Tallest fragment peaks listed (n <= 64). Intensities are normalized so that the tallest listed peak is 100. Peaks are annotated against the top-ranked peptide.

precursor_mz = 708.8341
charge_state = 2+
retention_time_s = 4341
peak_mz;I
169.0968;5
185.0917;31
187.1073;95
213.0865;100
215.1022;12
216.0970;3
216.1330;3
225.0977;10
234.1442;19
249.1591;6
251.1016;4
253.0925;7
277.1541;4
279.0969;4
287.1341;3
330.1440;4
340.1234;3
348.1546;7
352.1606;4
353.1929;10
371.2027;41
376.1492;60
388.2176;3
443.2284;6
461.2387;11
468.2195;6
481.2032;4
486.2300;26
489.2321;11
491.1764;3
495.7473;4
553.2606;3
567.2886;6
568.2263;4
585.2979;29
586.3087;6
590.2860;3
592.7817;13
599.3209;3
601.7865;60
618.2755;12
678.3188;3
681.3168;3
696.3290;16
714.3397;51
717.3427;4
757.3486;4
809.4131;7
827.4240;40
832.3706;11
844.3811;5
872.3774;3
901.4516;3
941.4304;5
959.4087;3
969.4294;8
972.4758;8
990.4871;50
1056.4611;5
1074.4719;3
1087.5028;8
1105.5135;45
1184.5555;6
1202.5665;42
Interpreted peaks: y2 +SK at 234.1442, y3 +H at 371.2027, y4 +D at 486.2300, y5 +V at 585.2979, y6 +E at 714.3397, y7 +L at 827.4240, y8 +Y at 990.4871, y8++ at 495.7473, y9 +D at 1105.5135, y9++ at 553.2606, y10 +P at 1202.5665, y10++ at 601.7865, b2 +DV at 215.1022, b7 at 832.3706, y2-H2O at 216.1330, y3-H2O at 353.1929, y4-H2O at 468.2195, y5-H2O at 567.2886, y6-H2O at 696.3290, y7-H2O at 809.4131, y8-H2O at 972.4758, y9-H2O at 1087.5028, y10-H2O at 1184.5555, y10-H2O++ at 592.7817, a2 at 187.1073, int. PD-CO at 185.0917, int. PD at 213.0865, int. HS at 225.0977, int. YL-CO at 249.1591, int. DY-CO at 251.1016, int. DH at 253.0925, int. YL at 277.1541, int. DY at 279.0969, int. DHS at 340.1234, int. VDH at 352.1606, int. PDY at 376.1492, int. EVDH at 481.2032, int. PDYL at 489.2321, int. PDYLE at 618.2755, int. PDYLEV at 717.3427
Potential peptides:
1. DVPDYLEVDHSK - very high, 99%
Molecular formula: C62H93N15O23
Monoisotopic mass: 1415.6569 Da
Mass error: -2.3 ppm
Explained intensity: 89%
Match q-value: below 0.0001
From protein: Small ribosomal subunit protein uS4 (rpsD, Q5LNM2)

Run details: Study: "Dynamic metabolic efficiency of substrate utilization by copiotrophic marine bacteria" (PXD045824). Species in the dataset: Alteromonas macleodii and Ruegeria pomeroyi DSS-3. Experimental condition: strain: DSS-3; material: cells; medium: acetate. The peptides come from proteins digested with trypsin. The instrument used was Orbitrap Fusion.